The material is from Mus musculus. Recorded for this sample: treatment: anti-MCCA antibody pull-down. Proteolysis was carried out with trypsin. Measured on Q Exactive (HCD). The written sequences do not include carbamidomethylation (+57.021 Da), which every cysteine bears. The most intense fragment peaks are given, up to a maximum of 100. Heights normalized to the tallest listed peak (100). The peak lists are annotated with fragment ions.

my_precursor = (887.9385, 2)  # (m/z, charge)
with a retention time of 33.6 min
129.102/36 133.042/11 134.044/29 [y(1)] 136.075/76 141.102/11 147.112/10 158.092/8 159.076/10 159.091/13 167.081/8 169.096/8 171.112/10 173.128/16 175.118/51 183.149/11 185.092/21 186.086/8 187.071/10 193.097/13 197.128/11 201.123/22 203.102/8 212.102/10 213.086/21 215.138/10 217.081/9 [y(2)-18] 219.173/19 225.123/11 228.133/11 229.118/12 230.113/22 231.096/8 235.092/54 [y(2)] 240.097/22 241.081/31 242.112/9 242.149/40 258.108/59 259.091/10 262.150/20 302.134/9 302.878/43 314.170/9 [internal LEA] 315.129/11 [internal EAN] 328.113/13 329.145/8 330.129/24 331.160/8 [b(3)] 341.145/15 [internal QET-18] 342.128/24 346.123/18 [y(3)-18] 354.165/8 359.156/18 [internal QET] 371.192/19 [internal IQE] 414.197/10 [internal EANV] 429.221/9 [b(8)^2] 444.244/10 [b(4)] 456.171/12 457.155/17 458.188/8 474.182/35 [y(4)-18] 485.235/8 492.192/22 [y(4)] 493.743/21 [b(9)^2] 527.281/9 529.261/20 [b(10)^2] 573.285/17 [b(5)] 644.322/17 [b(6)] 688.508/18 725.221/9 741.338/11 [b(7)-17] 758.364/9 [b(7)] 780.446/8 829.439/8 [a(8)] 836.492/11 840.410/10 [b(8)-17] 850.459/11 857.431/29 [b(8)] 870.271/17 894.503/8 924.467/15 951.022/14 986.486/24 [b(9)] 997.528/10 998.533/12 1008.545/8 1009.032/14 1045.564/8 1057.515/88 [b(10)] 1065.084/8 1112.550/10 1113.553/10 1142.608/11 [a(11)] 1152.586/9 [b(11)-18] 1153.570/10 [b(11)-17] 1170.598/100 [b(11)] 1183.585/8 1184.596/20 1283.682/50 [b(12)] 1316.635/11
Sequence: KSDLEANVEALIQETD (confidence 0.99)
Modified residues: none
Formula: C74H123N19O31
Calculated mass: 1773.8632 Da
Precursor mass error: -0.4 ppm
Cleavages seen: 12 of 15